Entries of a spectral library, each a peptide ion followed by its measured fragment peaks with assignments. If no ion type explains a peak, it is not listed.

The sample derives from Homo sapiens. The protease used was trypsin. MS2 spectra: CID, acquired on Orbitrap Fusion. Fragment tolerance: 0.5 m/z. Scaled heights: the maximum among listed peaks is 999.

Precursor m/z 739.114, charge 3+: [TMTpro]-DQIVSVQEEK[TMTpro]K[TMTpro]
420.26 | 522 [b(1)]
442.39 | 242 [y(2)^2]
451.32 | 699 [y(1)]
507.02 | 508 [y(3)^2]
661.36 | 539 [b(3)]
728.72 | 443 [y(7)^2]
760.55 | 568 [b(4)]
778.14 | 247 [y(8)^2]
834.71 | 337 [y(9)^2]
847.55 | 401 [b(5)]
883.40 | 926 [b(10)^2]
898.75 | 999 [y(10)^2]
Confidence: almost certain, 99%

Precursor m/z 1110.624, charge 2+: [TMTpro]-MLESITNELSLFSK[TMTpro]
436.28 | 302 [b(1)]
451.27 | 333 [y(1)]
538.39 | 618 [y(2)]
549.34 | 287 [b(2)]
678.40 | 616 [b(3)]
685.42 | 995 [y(3)]
765.37 | 367 [b(4)]
798.50 | 450 [y(4)]
860.51 | 368 [b(5)-H2O]
878.53 | 520 [b(5)]
885.55 | 999 [y(5)]
979.52 | 317 [b(6)]
998.67 | 641 [y(6)]
999.68 | 212 [y(6)+i]
1093.58 | 429 [b(7)]
1101.82 | 543 [prec-H2O^2]
1127.66 | 242 [y(7)]
1222.67 | 906 [b(8)]
1241.73 | 332 [y(8)]
1335.76 | 938 [b(9)]
1336.73 | 277 [b(9)+i]
1342.73 | 904 [y(9)]
1343.73 | 310 [y(9)+i]
1404.73 | 214 [b(10)-H2O]
1422.73 | 442 [b(10)]
1455.78 | 311 [y(10)]
1517.82 | 857 [b(11)-H2O]
1518.77 | 311 [b(11)-H2O+i]
1535.81 | 315 [b(11)]
1542.85 | 645 [y(11)]
1543.86 | 259 [y(11)+i]
1671.90 | 283 [y(12)]
1682.87 | 528 [b(12)]
1683.85 | 295 [b(12)+i]
1769.94 | 269 [b(13)]
1784.95 | 282 [y(13)]
1785.97 | 170 [y(13)+i]
Confidence: almost certain, 99%

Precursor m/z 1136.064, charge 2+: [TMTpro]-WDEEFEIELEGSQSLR
606.36 | 666 [b(2)]
647.37 | 694 [y(6)]
735.44 | 243 [b(3)]
776.45 | 263 [y(7)]
864.45 | 401 [b(4)]
889.52 | 659 [y(8)]
1011.53 | 310 [b(5)]
1018.59 | 569 [y(9)]
1127.01 | 251 [prec-H2O^2]
1140.61 | 288 [b(6)]
1253.63 | 529 [b(7)]
1260.70 | 331 [y(11)]
1382.73 | 633 [b(8)]
1383.69 | 166 [b(8)+i]
1407.78 | 588 [y(12)]
1408.80 | 156 [y(12)+i]
1495.76 | 301 [b(9)]
1536.80 | 284 [y(13)]
1624.83 | 429 [b(10)]
1647.78 | 182 [y(14)-H2O]
1665.87 | 999 [y(14)]
1666.83 | 326 [y(14)+i]
1780.83 | 347 [y(15)]
1781.79 | 166 [y(15)+i]
Confidence: almost certain, 99%